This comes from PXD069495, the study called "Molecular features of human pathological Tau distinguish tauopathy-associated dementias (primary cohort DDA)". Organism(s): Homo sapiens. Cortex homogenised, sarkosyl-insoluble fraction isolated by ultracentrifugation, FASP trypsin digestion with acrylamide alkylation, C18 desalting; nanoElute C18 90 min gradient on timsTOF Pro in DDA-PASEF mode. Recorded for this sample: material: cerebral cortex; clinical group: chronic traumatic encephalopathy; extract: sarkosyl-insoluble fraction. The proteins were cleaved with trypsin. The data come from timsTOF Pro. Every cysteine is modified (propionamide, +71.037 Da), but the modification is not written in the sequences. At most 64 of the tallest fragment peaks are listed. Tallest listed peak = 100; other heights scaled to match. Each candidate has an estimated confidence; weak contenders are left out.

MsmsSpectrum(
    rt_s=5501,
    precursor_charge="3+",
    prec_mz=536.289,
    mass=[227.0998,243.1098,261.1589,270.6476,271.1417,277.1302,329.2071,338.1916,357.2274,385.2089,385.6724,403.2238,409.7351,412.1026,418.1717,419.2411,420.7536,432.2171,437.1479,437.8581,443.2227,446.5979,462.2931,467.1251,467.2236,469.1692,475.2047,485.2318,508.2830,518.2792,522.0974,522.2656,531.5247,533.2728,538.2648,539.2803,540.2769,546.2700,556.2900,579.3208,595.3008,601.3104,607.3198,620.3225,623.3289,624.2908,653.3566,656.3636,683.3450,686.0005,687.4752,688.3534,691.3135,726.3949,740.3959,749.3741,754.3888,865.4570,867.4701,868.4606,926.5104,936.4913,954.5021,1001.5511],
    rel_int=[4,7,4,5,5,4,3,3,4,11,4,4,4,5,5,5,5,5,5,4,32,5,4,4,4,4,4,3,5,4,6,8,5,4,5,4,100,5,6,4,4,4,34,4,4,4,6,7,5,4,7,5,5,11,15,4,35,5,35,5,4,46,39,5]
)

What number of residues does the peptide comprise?
A total of 15 residues.

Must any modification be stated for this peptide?
None to report.

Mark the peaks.
540.2769 is y5, 936.4913 is b9-H2O, 954.5021 is b9, 867.4701 is b8, 754.3888 is b7, 607.3198 is b6, 443.2227 is y4, 740.3959 is y7, 385.2089 is SIPS internal, 726.3949 is b14++, 522.2656 is y5-H2O, 243.1098 is y2, 653.3566 is y6, 270.6476 is y5++, 518.2792 is b5-H2O, 261.1589 is FL internal, 579.3208 is a6, 926.5104 is a9

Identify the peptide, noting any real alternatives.
1) ADIVHAFLSIPSLSH, firm

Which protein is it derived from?
Serine/threonine-protein kinase BRSK1 (BRSK1, Q8TDC3), residues 622 to 636 (not unique: other genes encoding it, 1).

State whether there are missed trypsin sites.
The peptide contains none.

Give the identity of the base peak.
That peak, m/z 540.2769, is y5: the last 5 residues (PSLSH), charge 1+.